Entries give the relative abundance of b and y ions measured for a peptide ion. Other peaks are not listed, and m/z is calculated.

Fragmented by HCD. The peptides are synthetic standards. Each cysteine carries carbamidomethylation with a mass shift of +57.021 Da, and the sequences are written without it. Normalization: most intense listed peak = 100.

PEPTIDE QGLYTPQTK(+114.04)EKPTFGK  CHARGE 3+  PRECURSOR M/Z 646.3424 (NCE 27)
- 147.11 <8> <y1>
- 186.09 <5> <b2>
- 204.13 <4> <y2>
- 299.17 <8> <b3>
- 351.20 <3> <y3>
- 524.79 <1> <y8^2+>
- 549.30 <7> <y5>
- 575.32 <5> <y9^2+>
- 639.35 <3> <y10^2+>
- 677.40 <4> <y6>
- 687.87 <100> <y11^2+>
- 738.40 <34> <y12^2+>
- 806.44 <4> <y7>
- 819.93 <20> <y13^2+>
- 876.47 <8> <y14^2+>
- 895.96 <2> <b15^2+>
- 904.98 <6> <y15^2+>
- 1048.58 <2> <y8>
- 1131.58 <1> <b9>
- 1149.63 <4> <y9>
- 1374.74 <2> <y11>

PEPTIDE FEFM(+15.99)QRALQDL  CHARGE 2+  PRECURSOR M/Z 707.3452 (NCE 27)
- 132.10 <21> <y1>
- 247.13 <45> <y2>
- 277.12 <100> <b2>
- 375.19 <37> <y3>
- 424.19 <22> <b3>
- 428.19 <9> <b6^2+>
- 463.71 <22> <b7^2+>
- 488.27 <8> <y4>
- 520.26 <18> <b8^2+>
- 559.31 <2> <y5>
- 569.29 <27> <y9^2+>
- 571.22 <15> <b4>
- 584.28 <38> <b9^2+>
- 633.81 <6> <y10^2+>
- 641.80 <63> <b10^2+>
- 715.41 <27> <y6>
- 843.47 <38> <y7>
- 855.38 <23> <b6>
- 926.42 <33> <b7>
- 990.50 <40> <y8>
- 1039.50 <95> <b8>
- 1137.57 <68> <y9>
- 1167.56 <36> <b9>
- 1266.61 <11> <y10>
- 1282.59 <9> <b10>

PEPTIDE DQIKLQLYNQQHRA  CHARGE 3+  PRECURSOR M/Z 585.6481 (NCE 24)
- 244.09 <92> <b2>
- 246.16 <17> <y2>
- 320.17 <6> <y5^2+>
- 357.18 <23> <b3>
- 363.71 <11> <b6^2+>
- 377.19 <23> <y6^2+>
- 383.21 <34> <y3>
- 420.25 <11> <b7^2+>
- 458.72 <19> <y7^2+>
- 501.78 <4> <b8^2+>
- 511.27 <32> <y4>
- 515.26 <21> <y8^2+>
- 558.81 <6> <b9^2+>
- 579.29 <26> <y9^2+>
- 598.36 <13> <b5>
- 635.84 <57> <y10^2+>
- 639.33 <30> <y5>
- 699.88 <91> <y11^2+>
- 726.41 <30> <b6>
- 753.38 <57> <y6>
- 756.43 <100> <y12^2+>
- 839.50 <34> <b7>
- 916.44 <15> <y7>
- 1002.56 <9> <b8>

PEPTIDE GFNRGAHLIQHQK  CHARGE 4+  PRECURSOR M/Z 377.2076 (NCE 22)
- 147.11 <4> <y1>
- 205.10 <7> <b2>
- 206.62 <4> <y3^2+>
- 238.12 <2> <b4^2+>
- 275.17 <4> <y2>
- 301.84 <11> <y7^3+>
- 327.19 <3> <y5^2+>
- 370.68 <14> <b7^2+>
- 383.73 <13> <y6^2+>
- 396.56 <2> <y10^3+>
- 411.22 <3> <b11^3+>
- 412.23 <8> <y3>
- 427.23 <14> <b8^2+>
- 434.58 <100> <y11^3+>
- 452.26 <10> <y7^2+>
- 453.91 <3> <b12^3+>
- 483.60 <18> <y12^3+>
- 483.77 <10> <b9^2+>
- 516.29 <4> <y9^2+>
- 540.29 <6> <y4>
- 547.80 <8> <b10^2+>
- 603.30 <6> <b6>
- 616.33 <3> <b11^2+>
- 653.37 <5> <y5>
- 740.36 <3> <b7>
- 766.46 <3> <y6>

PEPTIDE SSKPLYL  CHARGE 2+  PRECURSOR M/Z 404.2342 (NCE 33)
- 132.10 <100> <y1>
- 175.07 <11> <b2>
- 295.17 <27> <y2>
- 303.17 <9> <b3>
- 400.22 <11> <b4>
- 408.25 <7> <y3>
- 505.30 <16> <y4>
- 513.30 <34> <b5>
- 633.40 <11> <y5>
- 676.37 <7> <b6>

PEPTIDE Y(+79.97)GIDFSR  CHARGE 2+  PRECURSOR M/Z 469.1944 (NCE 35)
- 175.12 <22> <y1>
- 262.15 <28> <y2>
- 301.06 <11> <b2>
- 409.22 <74> <y3>
- 414.14 <2> <b3>
- 524.25 <100> <y4>
- 637.33 <19> <y5>
- 694.35 <50> <y6>